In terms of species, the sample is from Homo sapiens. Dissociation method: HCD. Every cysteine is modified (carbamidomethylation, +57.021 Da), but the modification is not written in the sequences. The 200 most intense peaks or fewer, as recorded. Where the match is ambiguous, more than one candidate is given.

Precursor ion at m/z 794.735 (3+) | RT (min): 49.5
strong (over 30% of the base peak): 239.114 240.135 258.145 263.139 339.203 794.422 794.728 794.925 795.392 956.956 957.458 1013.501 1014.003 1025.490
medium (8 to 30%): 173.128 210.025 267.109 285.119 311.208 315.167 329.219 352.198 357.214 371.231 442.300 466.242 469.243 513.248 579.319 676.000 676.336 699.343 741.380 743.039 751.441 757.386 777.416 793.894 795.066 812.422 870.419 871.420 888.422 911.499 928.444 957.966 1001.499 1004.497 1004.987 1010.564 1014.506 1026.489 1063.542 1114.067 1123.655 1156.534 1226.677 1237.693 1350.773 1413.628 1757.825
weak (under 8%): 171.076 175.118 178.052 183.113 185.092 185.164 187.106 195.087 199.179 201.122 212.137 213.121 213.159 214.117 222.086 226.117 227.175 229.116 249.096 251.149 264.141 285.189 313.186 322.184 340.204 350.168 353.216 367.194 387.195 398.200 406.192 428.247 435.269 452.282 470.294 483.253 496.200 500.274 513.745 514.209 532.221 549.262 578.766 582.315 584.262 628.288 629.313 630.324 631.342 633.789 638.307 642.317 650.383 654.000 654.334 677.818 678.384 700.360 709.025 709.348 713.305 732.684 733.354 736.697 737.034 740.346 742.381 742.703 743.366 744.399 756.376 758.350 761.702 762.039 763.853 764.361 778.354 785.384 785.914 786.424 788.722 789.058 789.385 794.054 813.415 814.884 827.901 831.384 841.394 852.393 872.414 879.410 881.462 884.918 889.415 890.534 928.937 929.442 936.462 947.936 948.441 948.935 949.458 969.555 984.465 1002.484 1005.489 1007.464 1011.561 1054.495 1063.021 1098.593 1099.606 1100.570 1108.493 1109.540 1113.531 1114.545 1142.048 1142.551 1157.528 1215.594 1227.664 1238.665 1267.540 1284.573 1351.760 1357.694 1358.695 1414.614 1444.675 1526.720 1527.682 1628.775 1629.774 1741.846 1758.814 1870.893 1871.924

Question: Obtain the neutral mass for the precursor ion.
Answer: 2381.183 Da, calculated as (m/z − 1.00728) × 3.

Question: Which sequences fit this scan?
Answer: VGTVIGSNKLEQMPSKEDAIEH
Estimated probability: 99%

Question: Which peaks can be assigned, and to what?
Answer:
173.13: internal-TV-CO
183.11: internal-TV-H2O
185.09: internal-PS
185.16: internal-VI-CO
201.12: internal-TV
213.16: internal-VI
226.12: y4-H2O++
240.14: b3-H2O
258.15: b3
267.11: y2-H2O
285.12: y2
313.19: internal-PSK
329.22: a4
339.20: b4-H2O
340.20: b4-H2O 13C
353.22: internal-KLE-H2O
357.21: b4
371.23: internal-KLE
387.20: internal-GSNK
398.20: y3
442.30: a5
452.28: b5-H2O
469.24: y4
470.29: b5
513.25: y9++
578.77: y10++
584.26: y5
633.79: y11-H2O++
709.03: y19+++
713.31: y6
742.70: y20+++
743.04: y20+++ 13C
763.85: y13++
764.36: y13++ 13C
788.72: prec-H2O+++
789.06: prec-H2O+++ 13C
789.39: prec-H2O+++ 13C2
827.90: y14++
841.39: y7
884.92: y15++
928.44: y8
929.44: y8 13C
947.94: y17-H2O++
948.44: y17-H2O++ 13C
948.94: y17-H2O++ 13C2
956.96: y17++
957.46: y17++ 13C
957.97: y17++ 13C2
969.56: b10
1004.50: y18-H2O++
1004.99: y18-NH3++
1005.49: y18-NH3++ 13C
1007.46: y9-H2O
1013.50: y18++
1014.00: y18++ 13C
1014.51: y18++ 13C2
1025.49: y9
1026.49: y9 13C
1063.02: y19++
1114.07: b21++
1142.05: y21++
1142.55: y21++ 13C
1156.53: y10
1157.53: y10 13C
1226.68: b12
1267.54: y11-NH3
1284.57: y11
1357.69: b13
1358.70: b13 13C
1413.63: y12
1526.72: y13